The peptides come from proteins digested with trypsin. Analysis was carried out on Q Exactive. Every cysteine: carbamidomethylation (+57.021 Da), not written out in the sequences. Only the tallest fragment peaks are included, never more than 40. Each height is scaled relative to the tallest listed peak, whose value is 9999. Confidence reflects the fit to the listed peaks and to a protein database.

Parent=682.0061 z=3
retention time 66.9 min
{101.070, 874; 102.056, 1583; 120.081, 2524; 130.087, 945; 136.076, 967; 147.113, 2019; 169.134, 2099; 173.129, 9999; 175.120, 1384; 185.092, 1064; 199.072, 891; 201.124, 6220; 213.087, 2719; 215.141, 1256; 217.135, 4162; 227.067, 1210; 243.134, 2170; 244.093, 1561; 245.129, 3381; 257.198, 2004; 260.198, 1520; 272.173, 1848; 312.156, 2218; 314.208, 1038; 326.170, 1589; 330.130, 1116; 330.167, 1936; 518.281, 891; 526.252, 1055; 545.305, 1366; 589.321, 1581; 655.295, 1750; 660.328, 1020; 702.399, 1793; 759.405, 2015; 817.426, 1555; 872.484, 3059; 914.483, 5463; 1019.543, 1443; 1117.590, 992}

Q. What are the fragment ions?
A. [(147.113, "y1 +K"), (260.198, "y2 +I"), (518.281, "y4 +EE"), (589.321, "y5 +A"), (702.399, "y6 +L"), (817.426, "y7 +D"), (914.483, "y8 +P"), (201.124, "b2 +SI"), (314.208, "b3 +I"), (130.087, "y1-NH3"), (173.129, "a2"), (312.156, "IES-H2O internal"), (326.170, "PDL internal"), (330.130, "AEE internal"), (330.167, "IES internal"), (526.252, "PDLAE internal"), (655.295, "PDLAEE internal"), (101.070, "Q immonium"), (102.056, "E immonium")]

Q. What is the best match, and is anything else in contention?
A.
#1 SIIESLEDQDPDLAEEIK [99%]